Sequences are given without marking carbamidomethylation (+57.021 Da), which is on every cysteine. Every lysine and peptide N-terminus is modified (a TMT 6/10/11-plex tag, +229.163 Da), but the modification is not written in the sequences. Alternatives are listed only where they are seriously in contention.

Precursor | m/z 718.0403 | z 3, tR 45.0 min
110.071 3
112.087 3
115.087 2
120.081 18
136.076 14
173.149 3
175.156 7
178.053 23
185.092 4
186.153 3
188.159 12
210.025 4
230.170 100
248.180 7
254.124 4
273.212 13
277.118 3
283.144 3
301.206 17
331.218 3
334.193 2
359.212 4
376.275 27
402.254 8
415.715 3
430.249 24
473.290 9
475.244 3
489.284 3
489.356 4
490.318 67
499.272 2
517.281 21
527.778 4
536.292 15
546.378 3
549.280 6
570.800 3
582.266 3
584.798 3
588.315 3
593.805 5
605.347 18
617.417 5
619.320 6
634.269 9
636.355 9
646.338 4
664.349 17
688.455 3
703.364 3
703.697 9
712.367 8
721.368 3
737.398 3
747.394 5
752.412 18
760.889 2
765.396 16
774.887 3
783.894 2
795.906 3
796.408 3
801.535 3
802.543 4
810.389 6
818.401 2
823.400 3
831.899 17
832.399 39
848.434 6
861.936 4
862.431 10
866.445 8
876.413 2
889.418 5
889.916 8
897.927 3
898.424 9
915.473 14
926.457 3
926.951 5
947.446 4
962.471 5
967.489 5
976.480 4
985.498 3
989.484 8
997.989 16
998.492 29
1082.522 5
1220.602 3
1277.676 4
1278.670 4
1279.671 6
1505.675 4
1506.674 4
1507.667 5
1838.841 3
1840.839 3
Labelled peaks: y1 +K 376.28, y2 +N 490.32, y3 +D 605.35, y4 +F 752.41, y5 +Y 915.47, y6 2+ +R 536.29, y12 2+ 861.94, y13 2+ +E 926.46, b1 +A 301.21, b2 +E 430.25, b3 +S 517.28, b4 +F 664.35, b5 +T 765.40, b6 +T 866.45, b7 +T 967.49, b9 2+ +NR 619.32, b12 2+ +YFD 831.90, y2-NH3 473.29, y3-NH3 588.32, y6-NH3 2+ 527.78, y7-NH3 2+ 584.80, b3-H2O 499.27, b4-H2O 646.34, b6-H2O 848.43, b9-NH3 1220.60, a1 273.21, a2 402.25, a3 489.28, a4 636.36, a5 737.40, precursor-NH3 3+ 712.37, internal RYFD 582.27, Imm-R-NH3 112.09, Imm-F 120.08, Imm-Y 136.08, tag ion 230.17, y13 2+ 13C 926.95
Sequence: AESFTTTNRYFDNK 99%
PTMs: only the fixed ones; Elemental formula: C90[13C]8H148N22[15N]2O30; Monoisotopic mass: 2151.1002 Da; Error: -0.5 ppm; Matched intensity: 59%; Neutral mass: 2151.099 Da; Order not fixed by the main ion series: none
Probable co-eluting peptide: ECDLAGAIK (2+), giving y2 489.36, y4 617.42, b3 634.27, y5 688.46, y6 801.54

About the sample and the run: Protease for the digest: trypsin.